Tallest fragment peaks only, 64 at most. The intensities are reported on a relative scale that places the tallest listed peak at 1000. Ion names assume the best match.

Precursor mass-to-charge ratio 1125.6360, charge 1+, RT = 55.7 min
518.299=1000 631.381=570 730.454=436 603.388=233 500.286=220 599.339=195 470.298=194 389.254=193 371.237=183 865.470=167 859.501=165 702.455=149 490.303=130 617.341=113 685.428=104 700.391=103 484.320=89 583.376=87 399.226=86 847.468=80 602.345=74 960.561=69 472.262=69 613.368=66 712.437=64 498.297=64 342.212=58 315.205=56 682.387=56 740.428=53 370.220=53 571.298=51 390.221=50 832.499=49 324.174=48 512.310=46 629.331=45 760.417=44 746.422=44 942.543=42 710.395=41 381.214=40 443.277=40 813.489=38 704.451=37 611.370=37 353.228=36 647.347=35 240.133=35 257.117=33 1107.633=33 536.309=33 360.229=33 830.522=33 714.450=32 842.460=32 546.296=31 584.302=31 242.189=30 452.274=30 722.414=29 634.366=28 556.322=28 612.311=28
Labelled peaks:
518.299,b4
631.381,b5
730.454,b6
603.388,a5
500.286,b4-18
470.298,KEIV internal
389.254,b3
865.470,y7
859.501,b7
702.455,a6
490.303,a4
484.320,LKEI internal
847.468,y7-18
960.561,b8
613.368,b5-18
712.437,b6-18
942.543,b8-18
1107.633,precursor-18
842.460,b7-17
242.189,LK internal
Candidate peptides:
#1 FLKEIVETF 0.99
Calculated mass: 1124.6118 Da
Precursor mass error: +15.1 ppm
Bonds covered: 7 of 8
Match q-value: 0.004
Protein: E3 SUMO-protein ligase RanBP2 (RANBP2, P49792)
Organism: Homo sapiens

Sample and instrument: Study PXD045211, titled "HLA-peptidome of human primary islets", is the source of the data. The sample derives from Homo sapiens. Recorded for this sample: material: pancreatic islets; clinical group: non-diabetic donor; treatment: none (untreated); extract: HLA class I-bound peptides (W6/32 immunoprecipitation). No digest: the peptides were measured without adding a protease. The measurements were made on timsTOF SCP.